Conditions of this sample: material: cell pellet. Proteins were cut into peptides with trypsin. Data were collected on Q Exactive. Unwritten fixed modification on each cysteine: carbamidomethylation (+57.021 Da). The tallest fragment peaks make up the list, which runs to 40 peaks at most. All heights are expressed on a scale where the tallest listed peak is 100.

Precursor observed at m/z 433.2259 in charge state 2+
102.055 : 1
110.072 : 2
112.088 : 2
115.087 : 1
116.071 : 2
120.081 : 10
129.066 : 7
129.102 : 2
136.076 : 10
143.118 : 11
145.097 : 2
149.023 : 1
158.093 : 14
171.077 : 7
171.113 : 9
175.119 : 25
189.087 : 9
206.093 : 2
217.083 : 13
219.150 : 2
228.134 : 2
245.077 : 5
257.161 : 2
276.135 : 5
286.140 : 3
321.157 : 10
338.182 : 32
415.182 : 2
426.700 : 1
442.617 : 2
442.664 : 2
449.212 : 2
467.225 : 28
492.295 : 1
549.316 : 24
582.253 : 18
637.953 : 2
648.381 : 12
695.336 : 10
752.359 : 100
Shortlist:
1) IGLDEYR	almost certain, 99%
Modifications: none; Mass error: +3.6 ppm; Bond coverage: 6 of 6; Precursor neutral mass: 864.437 Da
Ion assignments: imm E (102.055), imm R-NH3 (112.088), imm Y (136.076), a_2 (143.118), y_1-NH3 (158.093), b_2 (171.113), y_1 (175.119), int(DE-CO) (217.083), int(DE) (245.077), int(GLD) (286.140), y_2-NH3 (321.157), y_2 (338.182), int(GLDE) (415.182), y_3-H2O (449.212), y_3 (467.225), y_4 (582.253), y_5 (695.336), y_6 (752.359)